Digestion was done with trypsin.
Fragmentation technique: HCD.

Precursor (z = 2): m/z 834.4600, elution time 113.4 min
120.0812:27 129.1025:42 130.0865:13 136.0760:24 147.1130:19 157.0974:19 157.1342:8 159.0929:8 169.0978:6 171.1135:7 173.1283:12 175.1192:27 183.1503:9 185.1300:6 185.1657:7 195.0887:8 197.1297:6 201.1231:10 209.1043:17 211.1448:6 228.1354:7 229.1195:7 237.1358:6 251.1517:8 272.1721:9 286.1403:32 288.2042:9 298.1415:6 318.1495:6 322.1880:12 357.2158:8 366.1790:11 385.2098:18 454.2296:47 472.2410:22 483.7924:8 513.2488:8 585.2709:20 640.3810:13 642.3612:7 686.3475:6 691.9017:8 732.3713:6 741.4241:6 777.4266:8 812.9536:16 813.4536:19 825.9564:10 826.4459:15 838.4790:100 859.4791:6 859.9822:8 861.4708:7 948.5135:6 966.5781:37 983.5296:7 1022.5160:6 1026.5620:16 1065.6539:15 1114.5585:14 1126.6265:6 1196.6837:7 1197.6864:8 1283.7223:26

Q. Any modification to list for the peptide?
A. Yes, the peptide bears carbamylation on the N-terminus.

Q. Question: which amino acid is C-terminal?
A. R (arginine).

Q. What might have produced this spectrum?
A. (carb)-LEVSMVKPTPGLTPR (99%)

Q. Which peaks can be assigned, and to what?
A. 129.10 = a1; 157.10 = b1; 171.11 = internal GL; 175.12 = y1; 201.12 = internal EV-CO; 229.12 = internal EV; 272.17 = y2; 286.14 = b2; 318.15 = internal VSM; 357.22 = a3; 385.21 = b3; 454.23 = b4-H2O; 472.24 = b4; 483.79 = y9²⁺; 585.27 = b5-H2O; 640.38 = y6; 642.36 = y12²⁺; 691.90 = y13²⁺; 741.42 = y7; 825.96 = precursor-NH3²⁺; 838.48 = y8; 966.58 = y9; 1065.65 = y10; 1196.68 = y11; 1197.69 = y11 13C; 1283.72 = y12

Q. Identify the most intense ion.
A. The peak at m/z 838.4790 comes from y8, that is, the last 8 residues (PTPGLTPR), charge 1+.

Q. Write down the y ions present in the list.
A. y1, y2, y6, y7, y8, y9, y10, y11, y12 and y13.

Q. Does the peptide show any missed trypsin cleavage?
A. None.

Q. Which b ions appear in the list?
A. b1, b2, b3 and b4.